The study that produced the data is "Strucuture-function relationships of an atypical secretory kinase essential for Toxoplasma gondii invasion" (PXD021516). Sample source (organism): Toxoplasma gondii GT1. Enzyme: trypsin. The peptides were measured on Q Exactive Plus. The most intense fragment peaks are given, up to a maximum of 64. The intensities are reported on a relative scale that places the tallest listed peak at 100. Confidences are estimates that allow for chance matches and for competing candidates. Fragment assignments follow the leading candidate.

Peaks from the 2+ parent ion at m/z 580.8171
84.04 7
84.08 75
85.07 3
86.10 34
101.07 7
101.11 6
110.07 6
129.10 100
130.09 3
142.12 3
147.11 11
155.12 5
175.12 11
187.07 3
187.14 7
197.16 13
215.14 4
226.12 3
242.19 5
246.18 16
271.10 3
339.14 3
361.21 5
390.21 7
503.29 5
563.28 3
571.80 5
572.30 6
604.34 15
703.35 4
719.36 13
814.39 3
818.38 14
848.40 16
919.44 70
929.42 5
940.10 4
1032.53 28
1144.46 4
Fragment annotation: 175.12 y(1) +R, 390.21 y(4) +ASG, 503.29 y(5) +L, 604.34 y(6) +T, 719.36 y(7) +D, 848.40 y(8) +E, 919.44 y(9) +A, 1032.53 y(10) +I, 242.19 b(2) +KI, 101.11 a(1), 572.30 precursor-NH3++, 187.14 int. TL-CO, 215.14 int. TL, 84.04 E-H2O immonium, 84.08 K-NH3 immonium, 86.10 L/I immonium
Top hit: KIAEDTLASGR
Match confidence: 0.99
Molecular formula: C48H85N15O18
Calculated mass: 1159.6197 Da
Precursor error: -0.0 ppm
Cleavages seen: 8 of 10
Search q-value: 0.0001
Organism: Toxoplasma gondii
Precursor neutral mass: 1159.620 Da